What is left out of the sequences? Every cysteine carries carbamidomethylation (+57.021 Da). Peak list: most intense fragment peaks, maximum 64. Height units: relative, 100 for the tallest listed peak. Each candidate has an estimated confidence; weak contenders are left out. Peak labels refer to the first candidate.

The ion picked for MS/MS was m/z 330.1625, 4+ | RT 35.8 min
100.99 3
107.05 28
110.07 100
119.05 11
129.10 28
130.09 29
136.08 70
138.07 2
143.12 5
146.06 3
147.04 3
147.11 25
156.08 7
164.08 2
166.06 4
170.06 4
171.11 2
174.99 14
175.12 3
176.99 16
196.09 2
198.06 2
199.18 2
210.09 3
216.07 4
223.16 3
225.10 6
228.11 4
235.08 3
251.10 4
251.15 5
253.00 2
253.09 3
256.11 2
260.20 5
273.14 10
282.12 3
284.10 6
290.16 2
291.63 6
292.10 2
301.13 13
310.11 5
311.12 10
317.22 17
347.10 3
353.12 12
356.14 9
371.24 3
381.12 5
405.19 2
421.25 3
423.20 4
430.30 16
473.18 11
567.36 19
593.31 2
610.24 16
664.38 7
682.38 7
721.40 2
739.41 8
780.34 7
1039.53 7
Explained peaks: y1 +K (147.11) | y2 +L (260.20) | y3 +G (317.22) | y4 +L (430.30) | y5 +H (567.36) | y6 +N[+0.9840] (682.38) | y7 +G (739.41) | y9 +HY (1039.53) | y1-H2O (129.10) | y1-NH3 (130.09) | a2 (251.10) | int LG-CO (143.12) | int LG (171.11) | int HL-CO (223.16) | int N[+0.9840]H-CO (225.10) | int HL (251.15) | int N[+0.9840]H (253.09) | int YH-CO (273.14) | int YH (301.13) | int GN[+0.9840]H (310.11) | int HLGL (421.25) | int GN[+0.9840]HL (423.20) | int HYGN[+0.9840] (473.18) | immonium H (110.07) | immonium Y (136.08)
Plausible peptides:
1. DYHYGN[+0.9840]HLGLK - 0.98
Chemical formula: C60H84N16O18
Theoretical neutral mass: 1316.6150 Da
Backbone bonds with an ion: 8 of 10
Protein: Flagellar filament outer layer protein FlaA (FUT82_03555, A0A0B7GZY4)
Location: 196-206

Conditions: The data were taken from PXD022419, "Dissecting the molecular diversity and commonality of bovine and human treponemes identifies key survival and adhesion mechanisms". Recorded for this sample: material: cell pellet. Proteins were subjected to digestion with trypsin. The instrument in this experiment was Q Exactive.